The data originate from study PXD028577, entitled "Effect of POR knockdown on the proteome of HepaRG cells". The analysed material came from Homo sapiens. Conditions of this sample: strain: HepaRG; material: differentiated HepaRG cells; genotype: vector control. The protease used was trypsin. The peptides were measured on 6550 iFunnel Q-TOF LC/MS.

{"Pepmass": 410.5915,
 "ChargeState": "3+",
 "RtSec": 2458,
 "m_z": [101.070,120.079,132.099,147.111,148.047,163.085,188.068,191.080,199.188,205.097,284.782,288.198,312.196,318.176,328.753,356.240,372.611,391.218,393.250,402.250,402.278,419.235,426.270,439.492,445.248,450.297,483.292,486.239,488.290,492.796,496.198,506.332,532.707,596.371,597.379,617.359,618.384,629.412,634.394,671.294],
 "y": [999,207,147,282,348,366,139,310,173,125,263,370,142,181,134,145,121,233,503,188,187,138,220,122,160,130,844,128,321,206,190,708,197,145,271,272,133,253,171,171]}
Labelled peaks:
  147.111 y_1
  393.250 y_3
  506.332 y_4
  634.394 y_5
  426.270 b_4
  483.292 b_5
  596.371 b_6
  617.359 y_5-17
  101.070 imm(Q)
  120.079 imm(F)
Best candidate: LQALGLQLFVK 0.98
Modifications: none | Calculated mass: 1228.7543 Da | Precursor error: -1.4 ppm | Matched intensity: 42% | Protein's organism: Homo sapiens | Stretches of unproven order: L1-L4, F9-V10